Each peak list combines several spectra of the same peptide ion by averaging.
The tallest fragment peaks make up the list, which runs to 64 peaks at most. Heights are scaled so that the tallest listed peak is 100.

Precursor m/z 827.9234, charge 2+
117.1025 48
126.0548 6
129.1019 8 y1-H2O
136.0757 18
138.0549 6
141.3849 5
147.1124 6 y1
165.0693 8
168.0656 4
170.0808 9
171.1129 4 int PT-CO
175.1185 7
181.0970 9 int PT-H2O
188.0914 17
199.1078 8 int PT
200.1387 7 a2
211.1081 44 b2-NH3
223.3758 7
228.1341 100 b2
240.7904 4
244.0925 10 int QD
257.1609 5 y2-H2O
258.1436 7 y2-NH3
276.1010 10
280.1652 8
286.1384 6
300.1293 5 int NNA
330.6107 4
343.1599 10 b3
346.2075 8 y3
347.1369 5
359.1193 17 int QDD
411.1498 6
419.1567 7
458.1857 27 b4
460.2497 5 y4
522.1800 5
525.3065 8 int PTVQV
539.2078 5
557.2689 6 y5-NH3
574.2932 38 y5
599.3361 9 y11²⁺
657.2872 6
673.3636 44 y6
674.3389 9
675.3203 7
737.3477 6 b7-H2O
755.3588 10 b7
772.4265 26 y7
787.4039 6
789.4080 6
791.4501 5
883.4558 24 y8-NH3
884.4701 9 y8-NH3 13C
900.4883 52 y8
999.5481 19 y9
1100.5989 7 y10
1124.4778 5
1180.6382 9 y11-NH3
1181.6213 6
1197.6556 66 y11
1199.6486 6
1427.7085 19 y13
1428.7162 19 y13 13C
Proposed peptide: VQDDPTVQVVNNAQK
Confidence: near certain
Share of listed intensity explained: 72%
Bond coverage: 12 of 14
Organism: Escherichia coli

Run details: Sample species: Escherichia coli. Fragmentation: HCD.